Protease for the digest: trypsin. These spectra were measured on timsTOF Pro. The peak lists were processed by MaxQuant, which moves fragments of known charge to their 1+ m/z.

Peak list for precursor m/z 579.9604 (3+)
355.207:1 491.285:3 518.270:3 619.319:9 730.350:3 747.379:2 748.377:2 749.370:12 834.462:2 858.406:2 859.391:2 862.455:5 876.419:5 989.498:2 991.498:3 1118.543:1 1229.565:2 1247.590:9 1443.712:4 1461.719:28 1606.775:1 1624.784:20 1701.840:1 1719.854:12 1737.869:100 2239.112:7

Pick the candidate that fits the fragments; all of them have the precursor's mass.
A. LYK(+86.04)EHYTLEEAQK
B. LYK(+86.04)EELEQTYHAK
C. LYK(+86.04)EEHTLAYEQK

Option B. How many b and y ions does each candidate match? 5 for A, 14 for B and 7 for C.

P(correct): 85%
Identified fragments: y(3) 355.207, y(4) 518.270, y(5) 619.319, y(6) 747.379, y(7) 876.419, y(8) 989.498, y(9) 1118.543, y(10) 1247.590, y(11) 1461.719, y(12) 1624.784, b(3) 491.285, b(5) 749.370, b(6) 862.455, b(7) 991.498, y(6)-17 730.350, y(7)-18 858.406, y(7)-17 859.391, y(10)-18 1229.565, y(11)-18 1443.712, y(12)-18 1606.775, a(6) 834.462, parent 1737.869